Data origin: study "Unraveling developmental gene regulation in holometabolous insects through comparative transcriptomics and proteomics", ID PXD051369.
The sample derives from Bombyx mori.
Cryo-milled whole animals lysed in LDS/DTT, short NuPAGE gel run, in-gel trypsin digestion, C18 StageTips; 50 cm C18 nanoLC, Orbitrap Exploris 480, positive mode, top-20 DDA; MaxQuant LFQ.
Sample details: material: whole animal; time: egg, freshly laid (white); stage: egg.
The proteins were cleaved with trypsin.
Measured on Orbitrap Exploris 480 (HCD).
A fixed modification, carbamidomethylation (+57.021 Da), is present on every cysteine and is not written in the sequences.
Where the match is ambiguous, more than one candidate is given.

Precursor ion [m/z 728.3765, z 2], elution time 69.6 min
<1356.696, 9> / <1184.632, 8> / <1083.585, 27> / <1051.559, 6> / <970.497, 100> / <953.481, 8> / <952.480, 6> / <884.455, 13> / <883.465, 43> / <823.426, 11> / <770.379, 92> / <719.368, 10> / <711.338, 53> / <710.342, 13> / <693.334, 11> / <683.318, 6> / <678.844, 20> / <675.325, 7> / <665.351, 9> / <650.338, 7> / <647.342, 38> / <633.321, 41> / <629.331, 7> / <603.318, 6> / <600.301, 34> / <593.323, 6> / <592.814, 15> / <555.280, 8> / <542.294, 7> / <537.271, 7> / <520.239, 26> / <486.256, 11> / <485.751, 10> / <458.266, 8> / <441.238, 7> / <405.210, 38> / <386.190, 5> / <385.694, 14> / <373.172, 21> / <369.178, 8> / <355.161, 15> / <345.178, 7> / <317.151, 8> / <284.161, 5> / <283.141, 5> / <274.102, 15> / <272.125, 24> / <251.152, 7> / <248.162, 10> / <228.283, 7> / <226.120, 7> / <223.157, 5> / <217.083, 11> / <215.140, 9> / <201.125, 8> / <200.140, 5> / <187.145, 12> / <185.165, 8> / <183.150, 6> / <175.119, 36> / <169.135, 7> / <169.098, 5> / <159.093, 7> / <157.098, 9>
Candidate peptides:
#1 VGDTLSLHIDTER, 99%
Formula: C61H102N18O23 | Calculated monoisotopic mass: 1454.7365 Da | Precursor mass error: +1.3 ppm | Matched intensity: 67% | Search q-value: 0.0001 | From protein: Alanine--tRNA ligase, cytoplasmic (P21894) | Species: Bombyx mori | Residues whose order the peaks leave open: T11-E12
Identified fragments: 175.119 (y1), 405.210 (y3), 520.239 (y4), 633.321 (y5), 770.379 (y6), 385.694 (y6^2+), 883.465 (y7), 970.497 (y8), 485.751 (y8^2+), 1083.585 (y9), 542.294 (y9^2+), 1184.632 (y10), 592.814 (y10^2+), 650.338 (y11^2+), 678.844 (y12^2+), 157.098 (b2), 272.125 (b3), 373.172 (b4), 486.256 (b5), 823.426 (b8), 952.480 (y8-H2O), 953.481 (y8-NH3), 355.161 (b4-H2O), 555.280 (b6-H2O), 345.178 (a4), 719.368 (p-H2O^2+), 187.145 (int(TL-CO)), 201.125 (int(LS)), 215.140 (int(TL)), 217.083 (int(DT)), 223.157 (int(LH-CO)), 251.152 (int(LH)), 274.102 (int(GDT))